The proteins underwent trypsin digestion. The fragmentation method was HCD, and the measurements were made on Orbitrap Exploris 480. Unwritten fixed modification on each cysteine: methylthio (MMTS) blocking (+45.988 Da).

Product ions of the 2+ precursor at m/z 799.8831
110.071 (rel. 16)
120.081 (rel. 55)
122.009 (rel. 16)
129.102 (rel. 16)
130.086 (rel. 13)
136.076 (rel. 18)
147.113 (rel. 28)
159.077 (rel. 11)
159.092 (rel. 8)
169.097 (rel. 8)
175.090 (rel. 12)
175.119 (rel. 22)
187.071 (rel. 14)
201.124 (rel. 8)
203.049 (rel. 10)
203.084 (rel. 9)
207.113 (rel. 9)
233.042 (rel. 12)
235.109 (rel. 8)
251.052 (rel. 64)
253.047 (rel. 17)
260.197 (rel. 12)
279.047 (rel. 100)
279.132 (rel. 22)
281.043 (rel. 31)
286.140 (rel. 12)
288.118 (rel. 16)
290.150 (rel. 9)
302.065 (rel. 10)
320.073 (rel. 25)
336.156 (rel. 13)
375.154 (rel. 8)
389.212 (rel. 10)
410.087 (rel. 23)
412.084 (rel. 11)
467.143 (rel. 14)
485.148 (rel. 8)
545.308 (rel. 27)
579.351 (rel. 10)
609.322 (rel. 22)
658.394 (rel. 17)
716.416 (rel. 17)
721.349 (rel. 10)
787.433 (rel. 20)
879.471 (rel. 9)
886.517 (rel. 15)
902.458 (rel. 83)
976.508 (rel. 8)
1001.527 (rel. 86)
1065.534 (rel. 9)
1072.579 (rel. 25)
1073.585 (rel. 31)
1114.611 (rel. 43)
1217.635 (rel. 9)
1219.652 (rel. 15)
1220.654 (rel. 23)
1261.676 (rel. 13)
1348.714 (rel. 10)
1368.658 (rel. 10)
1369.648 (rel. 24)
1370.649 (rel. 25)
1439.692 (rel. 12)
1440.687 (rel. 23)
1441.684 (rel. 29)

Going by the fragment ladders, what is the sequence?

The precursor is at m/z 799.8831, its charge is 2+, and its neutral mass is 1597.752 Da.

The y-ion series, read from the C-terminus, with a start of 19.018 (water plus a proton):
y1 175.119: +156.101 = R
y2 290.150: +115.031 = D
y3 389.212: +99.062 = V
y(n) 545.308: +156.096 = possibly R, or G + V
y(n) 658.394: +113.086 = L/I
y(n) 787.433: +129.039 = E
y(n) 902.458: +115.025 = D
y(n) 1001.527: +99.069 = V
y(n) 1114.611: +113.084 = L/I
y(n) 1261.676: +147.065 = F
y(n) 1348.714: +87.038 = S
Last y -> MH+ (whole peptide): 250.04 = possibly C(+45.99) + T

Start at 1.007 (a proton) and follow the b series from the N-terminus:
b2 251.052: +250.045 = possibly C(+45.99) + T
b4 485.148: +234.096 = possibly A + Y, or F + S, or H + P

From these steps alone: <250.045>SFLVDEL<156.096>VDR. Mass does not tell L from I, so L stands for either.

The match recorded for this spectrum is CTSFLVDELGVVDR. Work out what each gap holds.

C[Methylthio]T weighs 250.045, for the gap of 250.045.
GV weighs 156.090, for the gap of 156.096.
Its calculated mass is 1597.748 Da, and the precursor gives 1597.752.

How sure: 0.99
Matched peaks: y9 (1001.527) | y8 (902.458) | b2 (251.052) | immonium F (120.081) | y10 (1114.611) | y5 (545.308) | b3-H2O (320.073) | y1 (175.119) | y7 (787.433) | y6 (658.394) | a1 (122.009) | b4-H2O (467.143) | y11 (1261.676) | internal TSF (336.156) | b2-H2O (233.042) | y12 (1348.714) | y3 (389.212) | internal SF-CO (207.113) | y2 (290.150) | internal SF (235.109) | b4 (485.148)